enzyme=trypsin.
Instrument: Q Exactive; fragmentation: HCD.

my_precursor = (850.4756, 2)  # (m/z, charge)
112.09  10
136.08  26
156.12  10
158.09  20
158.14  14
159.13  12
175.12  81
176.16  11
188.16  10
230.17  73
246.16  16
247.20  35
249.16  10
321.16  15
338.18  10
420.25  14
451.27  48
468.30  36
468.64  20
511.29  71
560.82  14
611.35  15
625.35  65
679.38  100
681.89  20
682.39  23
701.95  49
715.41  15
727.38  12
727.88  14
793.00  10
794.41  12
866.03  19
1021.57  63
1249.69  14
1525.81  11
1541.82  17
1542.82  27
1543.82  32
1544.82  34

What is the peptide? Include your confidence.
(tmt)-W(kyn)K(tmt)EDVELYR, probable

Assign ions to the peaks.
175.12: y1; 338.18: y2; 451.27: y3; 679.38: y5; 794.41: y6; 420.25: b1; 1021.57: b4; 511.29: b4++; 560.82: b5++; 1249.69: b6; 625.35: b6++; 681.89: b7++; 158.09: y1-NH3; 321.16: y2-NH3; 112.09: immonium R-NH3; 136.08: immonium Y; 230.17: whole tag; 682.39: b7++ isotope

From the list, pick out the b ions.
b1, b4, b5, b6 and b7.

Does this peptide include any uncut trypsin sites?
missed=1; after K2.

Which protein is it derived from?
Apolipoprotein A-I (Apoa1, Q00623), residues 131 to 139.